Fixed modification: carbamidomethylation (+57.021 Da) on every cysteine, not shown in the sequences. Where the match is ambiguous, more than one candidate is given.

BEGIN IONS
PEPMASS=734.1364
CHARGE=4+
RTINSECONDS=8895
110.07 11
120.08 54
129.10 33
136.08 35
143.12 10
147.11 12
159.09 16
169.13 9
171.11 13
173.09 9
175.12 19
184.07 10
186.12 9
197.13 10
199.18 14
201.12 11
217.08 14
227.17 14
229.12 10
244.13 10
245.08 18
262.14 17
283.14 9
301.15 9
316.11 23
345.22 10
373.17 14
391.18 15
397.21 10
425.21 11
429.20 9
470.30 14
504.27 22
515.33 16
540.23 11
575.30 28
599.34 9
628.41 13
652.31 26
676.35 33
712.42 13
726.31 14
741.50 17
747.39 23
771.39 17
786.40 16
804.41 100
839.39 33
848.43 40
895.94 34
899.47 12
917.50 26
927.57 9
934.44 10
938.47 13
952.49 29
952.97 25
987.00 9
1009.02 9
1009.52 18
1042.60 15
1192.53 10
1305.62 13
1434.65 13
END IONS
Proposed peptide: DEALDKVYEEIEKDLILLGATAIEDK, probability 0.99
Modifications: none; Molecular formula: C130H213N29O47; Precursor error: -0.1 ppm; Intensity explained: 65%; Cleavages seen: 20 of 25; Protein match: Phospholipid-transporting ATPase IC (Atp8b1, Q148W0); Protein positions: 684-709; Observed mass: 2932.516 Da; Residues whose order the peaks leave open: D1-E2, D5-V7, K13-D14
Fragment matches: 147.11 = y1; 262.14 = y2; 391.18 = y3; 504.27 = y4; 575.30 = y5; 676.35 = y6; 747.39 = y7; 804.41 = y8; 917.50 = y9; 245.08 = b2; 316.11 = b3; 429.20 = b4; 771.39 = b7; 934.44 = b8; 1192.53 = b10; 1305.62 = b11; 1434.65 = b12; 839.39 = b14²⁺; 895.94 = b15²⁺; 952.49 = b16²⁺; 1009.02 = b17²⁺; 129.10 = y1-H2O; 244.13 = y2-H2O; 373.17 = y3-H2O; 786.40 = y8-H2O; 899.47 = y9-H2O; 217.08 = a2; 143.12 = internal LG-CO; 171.11 = internal LG; 173.09 = internal AT; 199.18 = internal LI-CO; 201.12 = internal LD-CO; 227.17 = internal LI; 229.12 = internal LD; 301.15 = internal GATA; 470.30 = internal KDLI; 136.08 = Y immonium; 1009.52 = b17²⁺ 13C

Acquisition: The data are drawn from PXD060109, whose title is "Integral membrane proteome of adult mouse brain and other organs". The sample comes from Mus musculus. Sample conditions: genotype: wild type; material: intestine; extract: integral membrane fraction (carbonate-extracted); time: adult. Digestion protease: trypsin.